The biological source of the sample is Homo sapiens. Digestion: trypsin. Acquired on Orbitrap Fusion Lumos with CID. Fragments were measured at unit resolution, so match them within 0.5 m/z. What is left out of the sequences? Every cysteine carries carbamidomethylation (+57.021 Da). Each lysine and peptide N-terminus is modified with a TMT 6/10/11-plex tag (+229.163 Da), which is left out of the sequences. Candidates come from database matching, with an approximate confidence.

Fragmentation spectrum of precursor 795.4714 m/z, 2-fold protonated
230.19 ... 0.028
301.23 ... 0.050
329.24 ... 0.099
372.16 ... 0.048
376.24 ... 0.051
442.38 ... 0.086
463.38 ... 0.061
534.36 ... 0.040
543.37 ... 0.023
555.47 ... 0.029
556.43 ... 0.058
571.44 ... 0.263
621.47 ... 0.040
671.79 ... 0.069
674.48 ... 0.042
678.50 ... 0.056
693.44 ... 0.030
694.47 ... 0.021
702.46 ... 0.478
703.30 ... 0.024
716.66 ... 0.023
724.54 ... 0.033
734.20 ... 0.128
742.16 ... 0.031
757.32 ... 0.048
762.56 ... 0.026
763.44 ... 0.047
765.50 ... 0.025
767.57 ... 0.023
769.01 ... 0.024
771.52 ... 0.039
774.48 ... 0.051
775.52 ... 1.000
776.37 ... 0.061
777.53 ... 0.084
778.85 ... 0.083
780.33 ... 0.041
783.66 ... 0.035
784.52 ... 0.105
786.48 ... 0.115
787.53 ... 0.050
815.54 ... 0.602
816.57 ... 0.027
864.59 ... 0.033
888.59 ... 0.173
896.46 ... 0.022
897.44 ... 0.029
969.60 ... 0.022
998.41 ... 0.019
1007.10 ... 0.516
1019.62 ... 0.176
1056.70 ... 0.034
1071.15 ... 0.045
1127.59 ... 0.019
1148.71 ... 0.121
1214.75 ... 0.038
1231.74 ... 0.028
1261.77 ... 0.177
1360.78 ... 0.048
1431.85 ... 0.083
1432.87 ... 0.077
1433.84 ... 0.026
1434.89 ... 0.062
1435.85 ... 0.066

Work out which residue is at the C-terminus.
Residue: lysine (K).

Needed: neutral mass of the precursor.
The m/z less the proton mass (1.00728), all multiplied by 2, is 1588.928 Da.

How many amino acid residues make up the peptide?
The peptide has 11 residues.

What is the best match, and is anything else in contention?
1) VLEMLPGSASK (99%)

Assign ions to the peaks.
y1 376.24; y2 463.38; y3 534.36; y4 621.47; y5 678.50; y6 775.52; y7 888.59; y8 1019.62; y9 1148.71; y10 1261.77; b1 329.24; b2 442.38; b3 571.44; b4 702.46; b5 815.54; b7 969.60; b8 1056.70; b9 1127.59; b10 1214.75; a1 301.23; a3 543.37; a4 674.48; p-H2O 2+ 786.48; b4 isotope 703.30; y6 isotope 776.37; b5 isotope 816.57